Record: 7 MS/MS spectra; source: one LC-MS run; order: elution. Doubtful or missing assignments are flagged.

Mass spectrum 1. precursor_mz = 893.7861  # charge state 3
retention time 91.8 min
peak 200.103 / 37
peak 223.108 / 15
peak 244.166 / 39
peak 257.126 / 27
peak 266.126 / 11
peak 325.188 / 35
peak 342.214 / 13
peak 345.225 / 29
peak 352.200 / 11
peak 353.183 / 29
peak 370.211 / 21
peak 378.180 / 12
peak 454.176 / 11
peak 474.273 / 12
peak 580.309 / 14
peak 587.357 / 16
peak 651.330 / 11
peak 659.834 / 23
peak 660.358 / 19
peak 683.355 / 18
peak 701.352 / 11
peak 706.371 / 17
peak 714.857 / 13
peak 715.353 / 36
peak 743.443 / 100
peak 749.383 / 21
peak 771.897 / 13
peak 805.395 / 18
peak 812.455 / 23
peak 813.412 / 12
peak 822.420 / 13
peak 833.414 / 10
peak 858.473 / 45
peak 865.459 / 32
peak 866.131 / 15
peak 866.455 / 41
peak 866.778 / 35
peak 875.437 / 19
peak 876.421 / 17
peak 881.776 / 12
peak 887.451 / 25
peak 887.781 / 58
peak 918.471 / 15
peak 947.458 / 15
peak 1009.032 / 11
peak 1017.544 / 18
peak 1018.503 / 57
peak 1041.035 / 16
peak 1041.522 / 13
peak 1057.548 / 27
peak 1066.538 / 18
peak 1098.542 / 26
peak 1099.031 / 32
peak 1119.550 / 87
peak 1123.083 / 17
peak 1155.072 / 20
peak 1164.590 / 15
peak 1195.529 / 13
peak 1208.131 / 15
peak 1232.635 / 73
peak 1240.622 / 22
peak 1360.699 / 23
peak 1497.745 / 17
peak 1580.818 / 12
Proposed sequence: QAGLIDSHLVM(ox)HQLTC(cam)N(deam)GVLEGIR picked at isotope +1
Estimated probability: 0.90
Elemental formula: C113H188N34O37S2 | Stretches of unproven order: Q1-A2, S7-H8, L9-M11, G18-V19, G22-R24
Annotated peaks:
peak 200.103 / 37 (b2)
peak 223.108 / 15 (?)
peak 244.166 / 39 (?)
peak 257.126 / 27 (b3)
peak 266.126 / 11 (int. HQ)
peak 325.188 / 35 (?)
peak 342.214 / 13 (a4)
peak 345.225 / 29 (y3)
peak 352.200 / 11 (b4-18)
peak 353.183 / 29 (b4-17)
peak 370.211 / 21 (b4)
peak 378.180 / 12 (?)
peak 454.176 / 11 (?)
peak 474.273 / 12 (y4)
peak 580.309 / 14 (b6-18)
peak 587.357 / 16 (y5)
peak 651.330 / 11 (b12-17^2)
peak 659.834 / 23 (b12^2)
peak 660.358 / 19 (?)
peak 683.355 / 18 (?)
peak 701.352 / 11 (?)
peak 706.371 / 17 (?)
peak 714.857 / 13 (b13-18^2)
peak 715.353 / 36 (b13-17^2)
peak 743.443 / 100 (y7)
peak 749.383 / 21 (y13^2)
peak 771.897 / 13 (b14-17^2)
peak 805.395 / 18 (b8-17)
peak 812.455 / 23 (?)
peak 813.412 / 12 (?)
peak 822.420 / 13 (b8)
peak 833.414 / 10 (?)
peak 858.473 / 45 (y8)
peak 865.459 / 32 (?)
peak 866.131 / 15 (?)
peak 866.455 / 41 (?)
peak 866.778 / 35 (?)
peak 875.437 / 19 (?)
peak 876.421 / 17 (?)
peak 881.776 / 12 (?)
peak 887.451 / 25 (p-18^3)
peak 887.781 / 58 (p-17^3)
peak 918.471 / 15 (b9-17)
peak 947.458 / 15 (?)
peak 1009.032 / 11 (?)
peak 1017.544 / 18 (b10-17)
peak 1018.503 / 57 (y9)
peak 1041.035 / 16 (y18^2)
peak 1041.522 / 13 (?)
peak 1057.548 / 27 (?)
peak 1066.538 / 18 (y19-64^2)
peak 1098.542 / 26 (y19^2)
peak 1099.031 / 32 (?)
peak 1119.550 / 87 (y10)
peak 1123.083 / 17 (y20-64^2)
peak 1155.072 / 20 (y20^2)
peak 1164.590 / 15 (b11-17)
peak 1195.529 / 13 (?)
peak 1208.131 / 15 (?)
peak 1232.635 / 73 (y11)
peak 1240.622 / 22 (?)
peak 1360.699 / 23 (y12)
peak 1497.745 / 17 (y13)
peak 1580.818 / 12 (?)

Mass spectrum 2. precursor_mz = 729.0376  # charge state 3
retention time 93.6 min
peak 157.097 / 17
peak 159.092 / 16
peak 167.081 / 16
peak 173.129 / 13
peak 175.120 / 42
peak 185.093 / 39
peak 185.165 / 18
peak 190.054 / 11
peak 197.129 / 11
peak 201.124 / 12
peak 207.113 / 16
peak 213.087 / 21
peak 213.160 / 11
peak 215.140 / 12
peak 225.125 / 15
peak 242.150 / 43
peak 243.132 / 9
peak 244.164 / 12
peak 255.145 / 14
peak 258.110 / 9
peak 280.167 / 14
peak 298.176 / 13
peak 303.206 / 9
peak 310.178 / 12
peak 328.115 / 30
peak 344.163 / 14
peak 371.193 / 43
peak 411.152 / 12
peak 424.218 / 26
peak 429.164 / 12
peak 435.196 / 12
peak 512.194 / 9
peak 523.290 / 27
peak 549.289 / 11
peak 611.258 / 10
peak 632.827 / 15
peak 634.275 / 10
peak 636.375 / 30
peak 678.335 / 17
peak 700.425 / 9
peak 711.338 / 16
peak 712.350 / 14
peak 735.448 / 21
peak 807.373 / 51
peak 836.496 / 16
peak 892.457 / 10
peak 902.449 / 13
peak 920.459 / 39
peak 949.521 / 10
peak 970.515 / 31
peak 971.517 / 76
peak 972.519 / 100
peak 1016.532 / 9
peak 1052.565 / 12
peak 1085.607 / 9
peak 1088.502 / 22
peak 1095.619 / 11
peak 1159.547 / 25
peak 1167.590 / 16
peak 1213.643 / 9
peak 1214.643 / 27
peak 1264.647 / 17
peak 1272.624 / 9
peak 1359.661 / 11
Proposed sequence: KC(cam)FIEEIPDDTTVIVNYK picked at isotope +1
Estimated probability: 0.99
Elemental formula: C98H154N22O32S | Stretches of unproven order: K1-I4, D10-T11, Y17-K18
Annotated peaks:
peak 157.097 / 17 (?)
peak 159.092 / 16 (?)
peak 167.081 / 16 (?)
peak 173.129 / 13 (?)
peak 175.120 / 42 (?)
peak 185.093 / 39 (?)
peak 185.165 / 18 (?)
peak 190.054 / 11 (?)
peak 197.129 / 11 (?)
peak 201.124 / 12 (?)
peak 207.113 / 16 (?)
peak 213.087 / 21 (?)
peak 213.160 / 11 (?)
peak 215.140 / 12 (?)
peak 225.125 / 15 (?)
peak 242.150 / 43 (?)
peak 243.132 / 9 (?)
peak 244.164 / 12 (?)
peak 255.145 / 14 (?)
peak 258.110 / 9 (?)
peak 280.167 / 14 (?)
peak 298.176 / 13 (?)
peak 303.206 / 9 (?)
peak 310.178 / 12 (y2)
peak 328.115 / 30 (int. PDD)
peak 344.163 / 14 (?)
peak 371.193 / 43 (?)
peak 411.152 / 12 (?)
peak 424.218 / 26 (y3)
peak 429.164 / 12 (int. PDDT)
peak 435.196 / 12 (?)
peak 512.194 / 9 (?)
peak 523.290 / 27 (y4)
peak 549.289 / 11 (b4)
peak 611.258 / 10 (?)
peak 632.827 / 15 (y11^2)
peak 634.275 / 10 (?)
peak 636.375 / 30 (y5)
peak 678.335 / 17 (b5)
peak 700.425 / 9 (?)
peak 711.338 / 16 (?)
peak 712.350 / 14 (?)
peak 735.448 / 21 (y6)
peak 807.373 / 51 (b6)
peak 836.496 / 16 (y7)
peak 892.457 / 10 (?)
peak 902.449 / 13 (b7-18)
peak 920.459 / 39 (b7)
peak 949.521 / 10 (?)
peak 970.515 / 31 (?)
peak 971.517 / 76 (?)
peak 972.519 / 100 (?)
peak 1016.532 / 9 (?)
peak 1052.565 / 12 (y9)
peak 1085.607 / 9 (?)
peak 1088.502 / 22 (?)
peak 1095.619 / 11 (?)
peak 1159.547 / 25 (?)
peak 1167.590 / 16 (y10)
peak 1213.643 / 9 (?)
peak 1214.643 / 27 (?)
peak 1264.647 / 17 (y11)
peak 1272.624 / 9 (?)
peak 1359.661 / 11 (?)

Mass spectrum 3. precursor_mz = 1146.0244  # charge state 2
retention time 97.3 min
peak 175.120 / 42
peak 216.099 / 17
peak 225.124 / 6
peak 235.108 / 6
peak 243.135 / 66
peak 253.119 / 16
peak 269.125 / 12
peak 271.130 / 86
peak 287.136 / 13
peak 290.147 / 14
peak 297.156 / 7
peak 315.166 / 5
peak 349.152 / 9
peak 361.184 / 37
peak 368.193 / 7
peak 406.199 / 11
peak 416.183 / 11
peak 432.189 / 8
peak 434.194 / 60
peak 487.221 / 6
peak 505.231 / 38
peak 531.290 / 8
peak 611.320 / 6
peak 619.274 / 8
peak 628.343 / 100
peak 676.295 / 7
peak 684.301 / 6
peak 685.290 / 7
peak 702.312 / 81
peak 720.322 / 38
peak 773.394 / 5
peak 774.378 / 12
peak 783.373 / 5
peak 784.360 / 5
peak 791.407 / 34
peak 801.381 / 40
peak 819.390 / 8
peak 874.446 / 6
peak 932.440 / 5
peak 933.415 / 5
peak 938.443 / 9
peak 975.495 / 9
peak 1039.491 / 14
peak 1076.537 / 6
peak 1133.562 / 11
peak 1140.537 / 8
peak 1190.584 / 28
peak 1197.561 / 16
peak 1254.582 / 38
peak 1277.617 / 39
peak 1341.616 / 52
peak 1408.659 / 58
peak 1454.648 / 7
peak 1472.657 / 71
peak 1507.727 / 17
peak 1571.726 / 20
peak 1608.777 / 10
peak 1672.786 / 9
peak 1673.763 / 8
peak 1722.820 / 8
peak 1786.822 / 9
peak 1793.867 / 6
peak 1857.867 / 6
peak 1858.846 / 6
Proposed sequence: (ac)-DLYANTVMSGGTTM(ox)YPGIADR
Estimated probability: 0.90
Elemental formula: C97H151N25O35S2 | Stretches of unproven order: D1-L2, G17-I18
Annotated peaks:
peak 175.120 / 42 (y1)
peak 216.099 / 17 (int. NT)
peak 225.124 / 6 (?)
peak 235.108 / 6 (int. YA)
peak 243.135 / 66 (a2)
peak 253.119 / 16 (b2-18)
peak 269.125 / 12 (int. ANT-18)
peak 271.130 / 86 (b2)
peak 287.136 / 13 (int. ANT)
peak 290.147 / 14 (y2)
peak 297.156 / 7 (int. NTV-18)
peak 315.166 / 5 (int. NTV)
peak 349.152 / 9 (int. YAN)
peak 361.184 / 37 (y3)
peak 368.193 / 7 (?)
peak 406.199 / 11 (a3)
peak 416.183 / 11 (b3-18)
peak 432.189 / 8 (?)
peak 434.194 / 60 (b3)
peak 487.221 / 6 (b4-18)
peak 505.231 / 38 (b4)
peak 531.290 / 8 (y5)
peak 611.320 / 6 (y6-17)
peak 619.274 / 8 (b5)
peak 628.343 / 100 (y6)
peak 676.295 / 7 (?)
peak 684.301 / 6 (?)
peak 685.290 / 7 (?)
peak 702.312 / 81 (b6-18)
peak 720.322 / 38 (b6)
peak 773.394 / 5 (y7-18)
peak 774.378 / 12 (y7-17)
peak 783.373 / 5 (?)
peak 784.360 / 5 (?)
peak 791.407 / 34 (y7)
peak 801.381 / 40 (b7-18)
peak 819.390 / 8 (b7)
peak 874.446 / 6 (y8-64)
peak 932.440 / 5 (?)
peak 933.415 / 5 (?)
peak 938.443 / 9 (y8)
peak 975.495 / 9 (y9-64)
peak 1039.491 / 14 (y9)
peak 1076.537 / 6 (y10-64)
peak 1133.562 / 11 (y11-64)
peak 1140.537 / 8 (y10)
peak 1190.584 / 28 (y12-64)
peak 1197.561 / 16 (y11)
peak 1254.582 / 38 (y12)
peak 1277.617 / 39 (y13-64)
peak 1341.616 / 52 (y13)
peak 1408.659 / 58 (y14-64)
peak 1454.648 / 7 (y14-18)
peak 1472.657 / 71 (y14)
peak 1507.727 / 17 (y15-64)
peak 1571.726 / 20 (y15)
peak 1608.777 / 10 (y16-64)
peak 1672.786 / 9 (y16)
peak 1673.763 / 8 (?)
peak 1722.820 / 8 (y17-64)
peak 1786.822 / 9 (y17)
peak 1793.867 / 6 (y18-64)
peak 1857.867 / 6 (y18)
peak 1858.846 / 6 (?)

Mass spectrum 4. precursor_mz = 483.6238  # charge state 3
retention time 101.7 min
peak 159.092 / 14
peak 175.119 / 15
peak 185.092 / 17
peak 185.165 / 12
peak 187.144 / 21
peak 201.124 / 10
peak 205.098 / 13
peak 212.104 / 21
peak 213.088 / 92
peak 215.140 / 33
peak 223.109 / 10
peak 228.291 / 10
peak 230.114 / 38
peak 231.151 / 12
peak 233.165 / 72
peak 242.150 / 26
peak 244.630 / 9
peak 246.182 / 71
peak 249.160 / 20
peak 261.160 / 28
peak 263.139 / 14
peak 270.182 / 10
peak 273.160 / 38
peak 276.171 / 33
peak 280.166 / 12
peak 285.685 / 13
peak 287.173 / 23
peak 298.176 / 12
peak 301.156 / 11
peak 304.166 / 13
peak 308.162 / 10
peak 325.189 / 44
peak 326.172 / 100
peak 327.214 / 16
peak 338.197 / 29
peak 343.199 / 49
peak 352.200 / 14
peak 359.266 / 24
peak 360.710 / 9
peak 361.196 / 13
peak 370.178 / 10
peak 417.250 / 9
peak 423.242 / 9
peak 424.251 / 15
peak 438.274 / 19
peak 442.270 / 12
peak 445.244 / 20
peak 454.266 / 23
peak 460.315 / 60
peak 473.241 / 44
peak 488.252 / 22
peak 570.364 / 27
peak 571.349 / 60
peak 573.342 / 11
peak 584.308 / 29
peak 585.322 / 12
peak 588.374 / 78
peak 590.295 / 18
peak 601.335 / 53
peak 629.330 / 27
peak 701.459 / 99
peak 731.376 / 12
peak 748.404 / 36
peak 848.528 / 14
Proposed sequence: FKPDLFLQTIVK
Estimated probability: 0.99
Elemental formula: C71H113N15O17 | Stretches of unproven order: F1-K2, P3-D4, V11-K12
Annotated peaks:
peak 159.092 / 14 (?)
peak 175.119 / 15 (?)
peak 185.092 / 17 (?)
peak 185.165 / 12 (?)
peak 187.144 / 21 (?)
peak 201.124 / 10 (?)
peak 205.098 / 13 (?)
peak 212.104 / 21 (?)
peak 213.088 / 92 (?)
peak 215.140 / 33 (?)
peak 223.109 / 10 (?)
peak 228.291 / 10 (?)
peak 230.114 / 38 (?)
peak 231.151 / 12 (?)
peak 233.165 / 72 (?)
peak 242.150 / 26 (?)
peak 244.630 / 9 (b4^2)
peak 246.182 / 71 (y2)
peak 249.160 / 20 (?)
peak 261.160 / 28 (?)
peak 263.139 / 14 (?)
peak 270.182 / 10 (?)
peak 273.160 / 38 (?)
peak 276.171 / 33 (b2)
peak 280.166 / 12 (?)
peak 285.685 / 13 (y5-18^2)
peak 287.173 / 23 (?)
peak 298.176 / 12 (?)
peak 301.156 / 11 (?)
peak 304.166 / 13 (?)
peak 308.162 / 10 (?)
peak 325.189 / 44 (int. LQT-18)
peak 326.172 / 100 (int. PDL)
peak 327.214 / 16 (?)
peak 338.197 / 29 (?)
peak 343.199 / 49 (int. LQT)
peak 352.200 / 14 (?)
peak 359.266 / 24 (y3)
peak 360.710 / 9 (?)
peak 361.196 / 13 (?)
peak 370.178 / 10 (?)
peak 417.250 / 9 (?)
peak 423.242 / 9 (?)
peak 424.251 / 15 (?)
peak 438.274 / 19 (?)
peak 442.270 / 12 (int. QTIV)
peak 445.244 / 20 (?)
peak 454.266 / 23 (int. KPDL)
peak 460.315 / 60 (y4)
peak 473.241 / 44 (int. PDLF)
peak 488.252 / 22 (b4)
peak 570.364 / 27 (y5-18)
peak 571.349 / 60 (y5-17)
peak 573.342 / 11 (a5)
peak 584.308 / 29 (b5-17)
peak 585.322 / 12 (?)
peak 588.374 / 78 (y5)
peak 590.295 / 18 (?)
peak 601.335 / 53 (b5)
peak 629.330 / 27 (?)
peak 701.459 / 99 (y6)
peak 731.376 / 12 (b6-17)
peak 748.404 / 36 (b6)
peak 848.528 / 14 (y7)

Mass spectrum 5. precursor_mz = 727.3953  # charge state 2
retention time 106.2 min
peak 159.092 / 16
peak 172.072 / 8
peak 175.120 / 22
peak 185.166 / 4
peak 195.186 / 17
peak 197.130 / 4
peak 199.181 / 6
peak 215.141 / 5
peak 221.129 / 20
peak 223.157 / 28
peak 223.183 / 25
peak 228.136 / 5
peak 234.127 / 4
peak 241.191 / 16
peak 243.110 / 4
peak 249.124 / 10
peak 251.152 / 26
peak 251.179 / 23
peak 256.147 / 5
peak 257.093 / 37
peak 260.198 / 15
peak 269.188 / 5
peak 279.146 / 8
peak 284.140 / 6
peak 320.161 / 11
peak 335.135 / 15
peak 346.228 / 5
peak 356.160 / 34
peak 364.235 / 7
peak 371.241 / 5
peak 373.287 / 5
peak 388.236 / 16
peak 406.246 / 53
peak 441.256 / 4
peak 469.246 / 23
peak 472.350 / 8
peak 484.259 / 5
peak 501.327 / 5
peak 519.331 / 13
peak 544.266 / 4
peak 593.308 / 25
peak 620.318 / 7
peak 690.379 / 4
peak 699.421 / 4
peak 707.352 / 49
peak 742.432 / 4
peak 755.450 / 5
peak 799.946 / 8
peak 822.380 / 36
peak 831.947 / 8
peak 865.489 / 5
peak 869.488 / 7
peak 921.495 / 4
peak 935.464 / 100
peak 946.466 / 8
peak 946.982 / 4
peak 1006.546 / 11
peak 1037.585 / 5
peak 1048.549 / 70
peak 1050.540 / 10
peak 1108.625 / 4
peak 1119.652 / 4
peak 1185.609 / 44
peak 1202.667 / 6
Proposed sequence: (ac)-LLHIIDSGVGMTR
Estimated probability: 0.65
Annotated peaks:
peak 159.092 / 16 (?)
peak 172.072 / 8 (?)
peak 175.120 / 22 (y1)
peak 185.166 / 4 (?)
peak 195.186 / 17 (?)
peak 197.130 / 4 (?)
peak 199.181 / 6 (?)
peak 215.141 / 5 (?)
peak 221.129 / 20 (?)
peak 223.157 / 28 (int. LH-28)
peak 223.183 / 25 (?)
peak 228.136 / 5 (?)
peak 234.127 / 4 (?)
peak 241.191 / 16 (a2)
peak 243.110 / 4 (?)
peak 249.124 / 10 (?)
peak 251.152 / 26 (int. LH)
peak 251.179 / 23 (b2-18)
peak 256.147 / 5 (?)
peak 257.093 / 37 (?)
peak 260.198 / 15 (?)
peak 269.188 / 5 (b2)
peak 279.146 / 8 (?)
peak 284.140 / 6 (?)
peak 320.161 / 11 (?)
peak 335.135 / 15 (?)
peak 346.228 / 5 (?)
peak 356.160 / 34 (?)
peak 364.235 / 7 (int. LHI)
peak 371.241 / 5 (?)
peak 373.287 / 5 (?)
peak 388.236 / 16 (b3-18)
peak 406.246 / 53 (b3)
peak 441.256 / 4 (?)
peak 469.246 / 23 (?)
peak 472.350 / 8 (?)
peak 484.259 / 5 (?)
peak 501.327 / 5 (?)
peak 519.331 / 13 (b4)
peak 544.266 / 4 (?)
peak 593.308 / 25 (y11^2)
peak 620.318 / 7 (y6)
peak 690.379 / 4 (?)
peak 699.421 / 4 (?)
peak 707.352 / 49 (y7)
peak 742.432 / 4 (?)
peak 755.450 / 5 (?)
peak 799.946 / 8 (?)
peak 822.380 / 36 (y8)
peak 831.947 / 8 (?)
peak 865.489 / 5 (?)
peak 869.488 / 7 (?)
peak 921.495 / 4 (?)
peak 935.464 / 100 (y9)
peak 946.466 / 8 (?)
peak 946.982 / 4 (?)
peak 1006.546 / 11 (?)
peak 1037.585 / 5 (?)
peak 1048.549 / 70 (y10)
peak 1050.540 / 10 (?)
peak 1108.625 / 4 (?)
peak 1119.652 / 4 (?)
peak 1185.609 / 44 (y11)
peak 1202.667 / 6 (?)

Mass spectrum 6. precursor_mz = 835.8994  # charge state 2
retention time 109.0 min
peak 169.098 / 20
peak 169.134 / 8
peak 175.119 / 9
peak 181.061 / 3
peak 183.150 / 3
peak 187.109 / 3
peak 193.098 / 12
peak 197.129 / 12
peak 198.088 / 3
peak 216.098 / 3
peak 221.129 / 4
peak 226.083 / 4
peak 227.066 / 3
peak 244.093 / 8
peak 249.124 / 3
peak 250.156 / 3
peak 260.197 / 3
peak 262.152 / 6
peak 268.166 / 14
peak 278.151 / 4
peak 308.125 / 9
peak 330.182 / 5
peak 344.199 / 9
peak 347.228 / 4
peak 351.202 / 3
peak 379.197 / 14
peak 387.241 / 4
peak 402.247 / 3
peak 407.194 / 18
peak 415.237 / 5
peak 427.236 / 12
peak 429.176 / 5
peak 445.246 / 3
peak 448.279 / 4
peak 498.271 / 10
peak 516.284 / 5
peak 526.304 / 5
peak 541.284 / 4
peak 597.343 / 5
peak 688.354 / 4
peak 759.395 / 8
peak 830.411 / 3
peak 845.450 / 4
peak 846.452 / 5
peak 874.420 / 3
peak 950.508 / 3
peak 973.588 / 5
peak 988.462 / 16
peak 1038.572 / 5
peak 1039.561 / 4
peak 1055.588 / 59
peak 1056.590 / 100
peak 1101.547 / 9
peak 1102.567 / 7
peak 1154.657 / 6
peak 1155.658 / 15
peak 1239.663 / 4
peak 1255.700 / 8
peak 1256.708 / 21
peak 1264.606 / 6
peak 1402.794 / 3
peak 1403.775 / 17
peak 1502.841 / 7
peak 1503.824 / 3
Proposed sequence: LGDVYINDAFGTAHR + a sodium ion in place of a proton (+21.982 Da) (site open)
Estimated probability: 0.40
Annotated peaks:
peak 169.098 / 20 (?)
peak 169.134 / 8 (?)
peak 175.119 / 9 (y1)
peak 181.061 / 3 (?)
peak 183.150 / 3 (?)
peak 187.109 / 3 (?)
peak 193.098 / 12 (?)
peak 197.129 / 12 (?)
peak 198.088 / 3 (?)
peak 216.098 / 3 (?)
peak 221.129 / 4 (?)
peak 226.083 / 4 (?)
peak 227.066 / 3 (?)
peak 244.093 / 8 (?)
peak 249.124 / 3 (?)
peak 250.156 / 3 (?)
peak 260.197 / 3 (?)
peak 262.152 / 6 (?)
peak 268.166 / 14 (?)
peak 278.151 / 4 (?)
peak 308.125 / 9 (b3)
peak 330.182 / 5 (?)
peak 344.199 / 9 (?)
peak 347.228 / 4 (?)
peak 351.202 / 3 (?)
peak 379.197 / 14 (a4)
peak 387.241 / 4 (?)
peak 402.247 / 3 (?)
peak 407.194 / 18 (b4)
peak 415.237 / 5 (?)
peak 427.236 / 12 (?)
peak 429.176 / 5 (?)
peak 445.246 / 3 (?)
peak 448.279 / 4 (?)
peak 498.271 / 10 (?)
peak 516.284 / 5 (?)
peak 526.304 / 5 (?)
peak 541.284 / 4 (y5)
peak 597.343 / 5 (?)
peak 688.354 / 4 (y6)
peak 759.395 / 8 (y7)
peak 830.411 / 3 (?)
peak 845.450 / 4 (?)
peak 846.452 / 5 (?)
peak 874.420 / 3 (y8)
peak 950.508 / 3 (?)
peak 973.588 / 5 (?)
peak 988.462 / 16 (y9)
peak 1038.572 / 5 (?)
peak 1039.561 / 4 (?)
peak 1055.588 / 59 (?)
peak 1056.590 / 100 (?)
peak 1101.547 / 9 (y10)
peak 1102.567 / 7 (?)
peak 1154.657 / 6 (?)
peak 1155.658 / 15 (?)
peak 1239.663 / 4 (?)
peak 1255.700 / 8 (?)
peak 1256.708 / 21 (?)
peak 1264.606 / 6 (y11)
peak 1402.794 / 3 (?)
peak 1403.775 / 17 (?)
peak 1502.841 / 7 (?)
peak 1503.824 / 3 (?)

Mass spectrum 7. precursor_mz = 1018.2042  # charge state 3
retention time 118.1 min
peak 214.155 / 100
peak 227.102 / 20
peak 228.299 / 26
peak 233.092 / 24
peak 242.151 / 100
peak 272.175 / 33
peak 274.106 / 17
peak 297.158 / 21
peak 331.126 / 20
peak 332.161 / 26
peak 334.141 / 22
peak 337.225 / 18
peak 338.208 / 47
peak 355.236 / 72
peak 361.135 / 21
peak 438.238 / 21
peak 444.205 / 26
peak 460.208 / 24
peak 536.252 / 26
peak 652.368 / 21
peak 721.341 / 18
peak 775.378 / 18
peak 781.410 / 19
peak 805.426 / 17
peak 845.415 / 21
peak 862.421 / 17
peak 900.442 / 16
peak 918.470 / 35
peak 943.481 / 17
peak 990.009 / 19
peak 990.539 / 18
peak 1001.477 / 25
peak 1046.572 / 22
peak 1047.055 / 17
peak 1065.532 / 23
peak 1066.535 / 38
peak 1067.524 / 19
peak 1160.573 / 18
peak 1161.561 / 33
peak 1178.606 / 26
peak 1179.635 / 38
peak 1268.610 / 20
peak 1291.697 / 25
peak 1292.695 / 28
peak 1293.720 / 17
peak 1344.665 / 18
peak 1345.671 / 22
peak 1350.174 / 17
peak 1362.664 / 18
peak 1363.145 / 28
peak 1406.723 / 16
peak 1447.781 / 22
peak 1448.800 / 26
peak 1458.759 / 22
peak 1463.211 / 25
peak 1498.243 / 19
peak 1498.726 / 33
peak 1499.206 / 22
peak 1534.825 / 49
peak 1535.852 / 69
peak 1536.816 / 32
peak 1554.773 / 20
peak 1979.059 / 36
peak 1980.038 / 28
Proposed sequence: QLLFSSDAVLSEN(deam)ISGVILFHETLYQK
Estimated probability: 0.90
Elemental formula: C140H218N32O44 | Stretches of unproven order: Q1-L2, F4-A8, S11-I14, G16-V17, T23-L24, Y25-K27
Annotated peaks:
peak 214.155 / 100 (a2)
peak 227.102 / 20 (?)
peak 228.299 / 26 (?)
peak 233.092 / 24 (?)
peak 242.151 / 100 (b2)
peak 272.175 / 33 (?)
peak 274.106 / 17 (int. SDA)
peak 297.158 / 21 (?)
peak 331.126 / 20 (?)
peak 332.161 / 26 (?)
peak 334.141 / 22 (?)
peak 337.225 / 18 (b3-18)
peak 338.208 / 47 (b3-17)
peak 355.236 / 72 (b3)
peak 361.135 / 21 (int. SSDA)
peak 438.238 / 21 (y3)
peak 444.205 / 26 (?)
peak 460.208 / 24 (?)
peak 536.252 / 26 (?)
peak 652.368 / 21 (y5)
peak 721.341 / 18 (?)
peak 775.378 / 18 (?)
peak 781.410 / 19 (y6)
peak 805.426 / 17 (?)
peak 845.415 / 21 (b8-17)
peak 862.421 / 17 (b8)
peak 900.442 / 16 (y7-18)
peak 918.470 / 35 (y7)
peak 943.481 / 17 (b9-18)
peak 990.009 / 19 (y17^2)
peak 990.539 / 18 (?)
peak 1001.477 / 25 (?)
peak 1046.572 / 22 (y18^2)
peak 1047.055 / 17 (?)
peak 1065.532 / 23 (y8)
peak 1066.535 / 38 (?)
peak 1067.524 / 19 (?)
peak 1160.573 / 18 (?)
peak 1161.561 / 33 (?)
peak 1178.606 / 26 (y9)
peak 1179.635 / 38 (?)
peak 1268.610 / 20 (?)
peak 1291.697 / 25 (y10)
peak 1292.695 / 28 (y10 13C)
peak 1293.720 / 17 (?)
peak 1344.665 / 18 (?)
peak 1345.671 / 22 (?)
peak 1350.174 / 17 (?)
peak 1362.664 / 18 (?)
peak 1363.145 / 28 (?)
peak 1406.723 / 16 (?)
peak 1447.781 / 22 (y12)
peak 1448.800 / 26 (?)
peak 1458.759 / 22 (?)
peak 1463.211 / 25 (?)
peak 1498.243 / 19 (?)
peak 1498.726 / 33 (?)
peak 1499.206 / 22 (?)
peak 1534.825 / 49 (y13)
peak 1535.852 / 69 (?)
peak 1536.816 / 32 (?)
peak 1554.773 / 20 (?)
peak 1979.059 / 36 (?)
peak 1980.038 / 28 (?)

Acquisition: Species sampled: Bombyx mori. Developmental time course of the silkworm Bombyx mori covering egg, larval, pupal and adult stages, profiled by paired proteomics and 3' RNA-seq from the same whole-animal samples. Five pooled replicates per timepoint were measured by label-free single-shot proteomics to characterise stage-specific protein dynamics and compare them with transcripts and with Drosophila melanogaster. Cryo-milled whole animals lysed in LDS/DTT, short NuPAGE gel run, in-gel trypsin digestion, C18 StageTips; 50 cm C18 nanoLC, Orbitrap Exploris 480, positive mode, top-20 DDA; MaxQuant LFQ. The sample: material: whole animal; time: pupa, day 3 post-pupation; stage: pupa. Digestion protease: trypsin. Spectra from Orbitrap Exploris 480, fragmentation method HCD.